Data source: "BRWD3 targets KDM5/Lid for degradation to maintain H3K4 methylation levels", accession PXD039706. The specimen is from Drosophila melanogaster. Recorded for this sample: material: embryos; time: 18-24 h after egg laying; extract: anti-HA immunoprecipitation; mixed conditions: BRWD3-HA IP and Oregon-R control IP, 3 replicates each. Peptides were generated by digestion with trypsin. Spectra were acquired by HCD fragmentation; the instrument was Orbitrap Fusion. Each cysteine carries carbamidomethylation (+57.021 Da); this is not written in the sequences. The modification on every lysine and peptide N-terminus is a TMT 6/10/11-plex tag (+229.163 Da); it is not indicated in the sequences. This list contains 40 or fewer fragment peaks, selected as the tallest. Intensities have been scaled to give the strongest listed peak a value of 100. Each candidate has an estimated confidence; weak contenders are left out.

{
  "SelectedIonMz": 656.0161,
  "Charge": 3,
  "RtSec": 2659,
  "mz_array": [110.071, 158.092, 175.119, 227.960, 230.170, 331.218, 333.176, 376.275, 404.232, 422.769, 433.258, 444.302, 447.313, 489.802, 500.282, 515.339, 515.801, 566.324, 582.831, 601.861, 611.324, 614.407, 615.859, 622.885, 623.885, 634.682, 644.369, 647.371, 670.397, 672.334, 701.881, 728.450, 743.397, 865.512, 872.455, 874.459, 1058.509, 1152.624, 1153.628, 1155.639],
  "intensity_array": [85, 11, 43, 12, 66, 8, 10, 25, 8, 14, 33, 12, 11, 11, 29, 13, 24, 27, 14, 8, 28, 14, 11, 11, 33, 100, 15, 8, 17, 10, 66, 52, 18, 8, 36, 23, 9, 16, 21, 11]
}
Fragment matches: y1 +R at 175.119, b3(2+) +KQE at 422.769, b5(2+) +GE at 515.801, b6(2+) +T at 566.324, b7(2+) +V at 615.859, b8(2+) +G at 644.369, b9(2+) +D at 701.881, y1-NH3 at 158.092, y4-CH4SO at 500.282, y6-CH4SO at 672.334, y10-CH4SO at 1058.509, precursor-CH4SO(3+) at 634.682, cleaved tag at 230.170
Putative IDs:
  KQEGETVGDM[Oxidation]LER (0.99)
Modifications: oxidation on M10
Chemical formula: C76[13C]8H142N20[15N]2O29S
Precursor error: +1.1 ppm
Protein's organism: Drosophila melanogaster
Precursor neutral mass: 1965.026 Da
Order not shown by the fragments: K1-E3, G4-E5, M10-E12